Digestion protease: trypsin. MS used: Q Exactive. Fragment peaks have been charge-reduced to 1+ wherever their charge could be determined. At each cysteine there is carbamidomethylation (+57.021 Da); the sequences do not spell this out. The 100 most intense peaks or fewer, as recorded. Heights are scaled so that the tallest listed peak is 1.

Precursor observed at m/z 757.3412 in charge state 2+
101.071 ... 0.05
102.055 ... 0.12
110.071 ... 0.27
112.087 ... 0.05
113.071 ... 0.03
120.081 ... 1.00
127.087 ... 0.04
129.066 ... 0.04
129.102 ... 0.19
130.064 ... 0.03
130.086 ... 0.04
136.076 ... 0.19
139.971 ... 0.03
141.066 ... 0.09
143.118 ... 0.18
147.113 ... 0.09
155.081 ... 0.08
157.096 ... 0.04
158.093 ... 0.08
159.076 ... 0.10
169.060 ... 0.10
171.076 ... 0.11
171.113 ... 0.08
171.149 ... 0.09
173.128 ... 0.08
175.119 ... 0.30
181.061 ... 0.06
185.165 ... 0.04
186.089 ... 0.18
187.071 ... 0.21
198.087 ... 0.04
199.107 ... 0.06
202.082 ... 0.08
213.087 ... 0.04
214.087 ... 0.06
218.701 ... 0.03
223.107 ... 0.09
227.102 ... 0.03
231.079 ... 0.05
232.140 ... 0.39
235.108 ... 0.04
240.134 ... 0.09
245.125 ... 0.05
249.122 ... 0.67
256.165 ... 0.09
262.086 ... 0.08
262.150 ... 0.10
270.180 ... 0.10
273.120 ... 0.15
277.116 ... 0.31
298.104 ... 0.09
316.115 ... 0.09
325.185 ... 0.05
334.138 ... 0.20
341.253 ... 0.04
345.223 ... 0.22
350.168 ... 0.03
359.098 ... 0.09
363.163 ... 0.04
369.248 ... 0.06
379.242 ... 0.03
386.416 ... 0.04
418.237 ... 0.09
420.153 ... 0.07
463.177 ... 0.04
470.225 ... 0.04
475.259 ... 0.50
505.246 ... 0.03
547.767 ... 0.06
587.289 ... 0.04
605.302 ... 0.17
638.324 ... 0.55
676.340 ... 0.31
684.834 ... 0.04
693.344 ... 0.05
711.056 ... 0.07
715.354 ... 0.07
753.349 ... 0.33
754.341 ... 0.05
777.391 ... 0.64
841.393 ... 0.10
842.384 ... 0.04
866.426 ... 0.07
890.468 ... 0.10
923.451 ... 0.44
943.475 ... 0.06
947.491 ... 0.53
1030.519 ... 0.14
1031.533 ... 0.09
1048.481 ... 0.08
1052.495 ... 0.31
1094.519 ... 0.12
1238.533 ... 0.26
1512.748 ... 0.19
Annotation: y1 +R at 175.119, y2 +G at 232.140, y3 +L at 345.223, y5 +EM at 605.302, y6 +A at 676.340, y7 +T at 777.391, y8 +L at 890.468, y9 +G at 947.491, y10 +M(+15.99) at 1094.519, y10(2+) at 547.767, b2 +AS at 159.076, b3 +N at 273.120, b4 +M(+15.99) at 420.153, y1-17 at 158.093, y5-18 at 587.289, b2-18 at 141.066, a3 at 245.125, immonium E at 102.055, immonium R-17 at 112.087
Call: ASNM(+15.99)M(+15.99)GLTAEMLGR
Reliability: 99%
Chemical formula: C59H104N18O22S3
Theoretical neutral mass: 1512.6735 Da
Matched intensity: 27%
Stretches of unproven order: A1-S2, E10-M11